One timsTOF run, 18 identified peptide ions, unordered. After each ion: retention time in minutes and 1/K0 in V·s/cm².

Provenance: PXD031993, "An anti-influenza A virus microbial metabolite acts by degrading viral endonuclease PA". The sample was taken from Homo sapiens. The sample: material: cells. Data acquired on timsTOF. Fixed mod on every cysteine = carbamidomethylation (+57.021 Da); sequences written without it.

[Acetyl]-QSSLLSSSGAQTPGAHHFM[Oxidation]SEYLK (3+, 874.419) RT 44.1 min; 1/K0 = 1.012
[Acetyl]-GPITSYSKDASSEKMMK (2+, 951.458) RT 23.4 min; 1/K0 = 1.193
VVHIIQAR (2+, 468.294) RT 14.4 min; 1/K0 = 0.862
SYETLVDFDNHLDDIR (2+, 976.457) RT 60.5 min; 1/K0 = 1.222
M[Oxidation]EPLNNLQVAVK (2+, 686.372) RT 40.0 min; 1/K0 = 1.004
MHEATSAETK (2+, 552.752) RT 5.7 min; 1/K0 = 0.851
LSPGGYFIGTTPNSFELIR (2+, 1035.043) RT 78.0 min; 1/K0 = 1.209
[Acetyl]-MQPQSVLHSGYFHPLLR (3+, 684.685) RT 66.3 min; 1/K0 = 0.937
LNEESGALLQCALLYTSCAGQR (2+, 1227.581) RT 75.2 min; 1/K0 = 1.315
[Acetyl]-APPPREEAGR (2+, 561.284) RT 15.3 min; 1/K0 = 0.940
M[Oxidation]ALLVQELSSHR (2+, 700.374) RT 39.6 min; 1/K0 = 0.997
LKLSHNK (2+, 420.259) RT 0.7 min; 1/K0 = 0.798
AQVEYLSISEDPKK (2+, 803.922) RT 31.7 min; 1/K0 = 1.086
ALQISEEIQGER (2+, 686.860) RT 35.8 min; 1/K0 = 1.000
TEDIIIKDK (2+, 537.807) RT 16.6 min; 1/K0 = 0.891
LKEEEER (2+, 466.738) RT 6.0 min; 1/K0 = 0.820
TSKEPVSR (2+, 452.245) RT 4.1 min; 1/K0 = 0.793
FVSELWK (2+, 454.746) RT 45.1 min; 1/K0 = 0.775